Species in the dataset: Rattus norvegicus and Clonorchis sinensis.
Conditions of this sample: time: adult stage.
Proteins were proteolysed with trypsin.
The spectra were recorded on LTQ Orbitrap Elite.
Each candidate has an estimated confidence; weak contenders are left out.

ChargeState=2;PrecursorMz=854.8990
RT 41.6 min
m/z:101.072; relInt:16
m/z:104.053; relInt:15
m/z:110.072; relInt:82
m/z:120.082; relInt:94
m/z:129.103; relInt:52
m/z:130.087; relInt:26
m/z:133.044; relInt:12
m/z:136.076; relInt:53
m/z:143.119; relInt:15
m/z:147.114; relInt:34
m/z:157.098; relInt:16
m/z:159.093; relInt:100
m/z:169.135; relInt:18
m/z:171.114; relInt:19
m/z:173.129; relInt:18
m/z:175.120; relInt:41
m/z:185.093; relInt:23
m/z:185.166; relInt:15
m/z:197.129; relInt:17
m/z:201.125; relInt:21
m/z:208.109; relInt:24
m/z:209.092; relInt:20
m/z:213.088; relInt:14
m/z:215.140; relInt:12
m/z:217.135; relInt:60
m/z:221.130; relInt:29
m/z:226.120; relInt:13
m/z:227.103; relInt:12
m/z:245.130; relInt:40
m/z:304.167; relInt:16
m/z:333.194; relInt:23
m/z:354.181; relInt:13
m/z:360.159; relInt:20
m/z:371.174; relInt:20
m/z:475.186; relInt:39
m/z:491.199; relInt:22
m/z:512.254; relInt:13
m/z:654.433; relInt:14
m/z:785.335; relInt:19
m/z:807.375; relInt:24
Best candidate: QPSPFMDVPFDDWK (weak, 50%)
Observed mass: 1707.783 Da
Labelled peaks:
147.114	y1
333.194	y2
807.375	y6
226.120	b2
129.103	y1-H2O
130.087	y1-NH3
208.109	b2-H2O
209.092	b2-NH3
785.335	b7-H2O
101.072	a1
491.199	internal PFMD
104.053	Imm-M
120.082	Imm-F
159.093	Imm-W